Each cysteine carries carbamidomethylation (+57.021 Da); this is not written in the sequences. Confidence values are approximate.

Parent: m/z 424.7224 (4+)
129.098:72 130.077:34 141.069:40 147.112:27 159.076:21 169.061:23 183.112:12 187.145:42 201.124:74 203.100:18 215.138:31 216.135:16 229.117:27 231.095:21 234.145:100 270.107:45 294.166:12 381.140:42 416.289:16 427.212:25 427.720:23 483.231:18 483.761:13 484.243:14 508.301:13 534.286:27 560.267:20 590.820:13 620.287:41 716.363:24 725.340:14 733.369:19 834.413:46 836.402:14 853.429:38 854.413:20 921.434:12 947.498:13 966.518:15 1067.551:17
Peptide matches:
- VEGTEITLHRPNDSK, firm, 99%
PTMs: none
Molecular formula: C71H118N22O26
Intensity explained: 55%
Cleavages seen: 9 of 14
From protein: Large ribosomal subunit protein uL6 (rplF, Q97SU7)
Residues: 45-59
Species: Streptococcus pneumoniae
Neutral mass: 1694.860 Da
Interpreted peaks:
234.145: y2
201.124: a2
187.145: int. IT-28
853.429: y7
215.138: int. IT
147.112: y1
229.117: b2
534.286: y9(2+)
427.212: y7(2+)
716.363: y6
159.076: int. GT
231.095: int. TE
560.267: y5
483.231: int. RPND
1067.551: y9
216.135: y2-18
966.518: y8
836.402: y7-17
483.761: y8(2+)
590.820: y10(2+)
508.301: int. TLHR
294.166: int. HR

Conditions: Origin (species): Streptococcus pneumoniae TIGR4. Sample conditions: strain: TIGR4; material: purified 70S ribosome; extract: in-gel trypsin digest, three gel slices. Cleavage enzyme: trypsin. MS/MS acquired on Q Exactive HF.